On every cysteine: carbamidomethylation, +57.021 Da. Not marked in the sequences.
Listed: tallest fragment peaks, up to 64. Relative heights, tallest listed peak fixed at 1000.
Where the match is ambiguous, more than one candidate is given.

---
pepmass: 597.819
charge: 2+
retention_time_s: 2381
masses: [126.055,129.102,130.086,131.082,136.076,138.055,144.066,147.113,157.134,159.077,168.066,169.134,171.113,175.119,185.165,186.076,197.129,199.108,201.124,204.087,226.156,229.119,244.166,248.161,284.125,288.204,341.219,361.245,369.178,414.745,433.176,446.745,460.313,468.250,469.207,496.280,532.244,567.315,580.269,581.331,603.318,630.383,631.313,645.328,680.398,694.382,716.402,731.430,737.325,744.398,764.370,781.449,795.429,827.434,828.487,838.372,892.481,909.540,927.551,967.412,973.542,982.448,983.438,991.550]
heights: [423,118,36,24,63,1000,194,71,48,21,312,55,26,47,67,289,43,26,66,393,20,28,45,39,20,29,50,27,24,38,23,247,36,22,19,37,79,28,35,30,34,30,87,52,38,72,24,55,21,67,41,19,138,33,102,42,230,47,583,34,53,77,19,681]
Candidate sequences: {"VPTSM(+15.99)VLTK with O-linked sugar of composition HexNAc1 (+203.079 Da) (unlocalised)": 0.90}
Fragment matches:
mz,ion
129.10,y1-H2O
130.09,y1-NH3
138.06,HexNAc fragment
144.07,HexNAc fragment
147.11,y1
168.07,HexNAc-2H2O
169.13,a2
171.11,internal PT-CO
186.08,HexNAc-H2O
197.13,b2
199.11,internal PT
204.09,HexNAc
248.16,y2
361.25,y3
414.75,y8-CH4SO(2+)
433.18,internal PTSM(+15.99)
446.75,y8(2+)
460.31,y4
496.28,Y0(2+)
532.24,b5
567.32,b6-CH4SO
603.32,a6
630.38,y6-CH4SO
631.31,b6
645.33,internal PTSM(+15.99)VL
680.40,b7-CH4SO
694.38,y6
716.40,a7
731.43,y7-CH4SO
744.40,b7
781.45,b8-CH4SO
795.43,y7
827.43,b8-H2O
828.49,y8-CH4SO
892.48,y8
991.55,Y0

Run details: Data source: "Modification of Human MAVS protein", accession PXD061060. Organism(s): Homo sapiens. Peptides were generated by digestion with trypsin. How were the spectra acquired? On Orbitrap Exploris 480, using HCD.